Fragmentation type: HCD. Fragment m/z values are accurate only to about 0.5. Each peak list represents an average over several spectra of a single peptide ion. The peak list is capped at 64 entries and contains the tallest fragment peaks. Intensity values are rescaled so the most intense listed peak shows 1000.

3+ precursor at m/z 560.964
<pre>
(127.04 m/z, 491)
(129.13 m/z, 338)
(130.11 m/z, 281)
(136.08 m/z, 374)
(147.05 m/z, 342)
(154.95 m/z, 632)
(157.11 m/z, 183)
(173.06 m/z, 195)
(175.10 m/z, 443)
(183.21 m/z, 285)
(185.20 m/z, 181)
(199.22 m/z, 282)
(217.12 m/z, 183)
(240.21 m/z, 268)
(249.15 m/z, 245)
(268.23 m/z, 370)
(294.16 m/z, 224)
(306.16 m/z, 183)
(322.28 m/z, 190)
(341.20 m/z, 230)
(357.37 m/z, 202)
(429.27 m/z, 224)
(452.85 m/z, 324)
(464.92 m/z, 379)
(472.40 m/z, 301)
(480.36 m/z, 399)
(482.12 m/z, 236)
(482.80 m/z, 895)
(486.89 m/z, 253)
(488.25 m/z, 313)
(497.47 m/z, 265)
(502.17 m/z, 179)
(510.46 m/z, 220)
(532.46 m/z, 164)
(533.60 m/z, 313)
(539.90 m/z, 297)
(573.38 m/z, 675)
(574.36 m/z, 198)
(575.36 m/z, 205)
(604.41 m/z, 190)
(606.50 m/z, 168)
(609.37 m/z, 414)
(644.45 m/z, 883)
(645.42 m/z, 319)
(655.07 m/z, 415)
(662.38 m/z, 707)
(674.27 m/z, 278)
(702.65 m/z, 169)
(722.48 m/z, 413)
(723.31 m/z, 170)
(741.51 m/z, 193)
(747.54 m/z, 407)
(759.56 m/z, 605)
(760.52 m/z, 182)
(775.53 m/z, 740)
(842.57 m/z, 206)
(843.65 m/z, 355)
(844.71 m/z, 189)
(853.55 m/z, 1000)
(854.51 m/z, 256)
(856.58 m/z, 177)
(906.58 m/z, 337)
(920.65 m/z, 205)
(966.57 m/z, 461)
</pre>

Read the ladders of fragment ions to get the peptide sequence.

The precursor ion at m/z 560.964 carries charge 3+, so its neutral mass is 1679.870 Da.

Start at 19.018 (water plus a proton) and follow the y series from the C-terminus:
y1 175.10: +156.08 = R
y? 472.40: +297.30 = a gap (residues unknown)
y? 573.38: +100.98 = T
y? 644.45: +71.07 = A
y? 759.56: +115.11 = D
y? 906.58: +147.02 = a mass that would fit F, or M(+15.99)
Going from the last y ion to the whole peptide (MH+): 774.30 = a gap (residues unknown)

Series: b; read from: N-terminus; start: a proton (1.007):
b? 357.37: +356.36 = a gap (residues unknown)
b? 488.25: +130.88 = M
b? 575.36: +87.11 = S
b? 662.38: +87.02 = S
b? 775.53: +113.15 = L/I

Sequence with mass gaps: [356.36 Da]MSSL[147.02 Da]DAT[297.30 Da]R. L = Leu or Ile.

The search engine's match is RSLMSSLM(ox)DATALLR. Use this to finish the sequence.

RSL weighs 356.217, for the gap of 356.36.
M(ox) weighs 147.035, for the gap of 147.02.
ALL weighs 297.205, for the gap of 297.30.
Calculated mass 1679.870 Da; observed 1679.870 Da.

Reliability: very high, 99%
Fragment annotation: 129.13 is a1 | 157.11 is y1-H2O | 175.10 is y1 | 357.37 is b3 | 472.40 is y4 | 488.25 is b4 | 510.46 is y9++ or b9-H2O++ | 573.38 is y5 | 574.36 is y5 M+1 | 575.36 is b5 | 644.45 is y6 | 645.42 is y6 M+1 | 662.38 is b6 | 759.56 is y7 | 760.52 is y7 M+1 | 775.53 is b7 | 906.58 is y8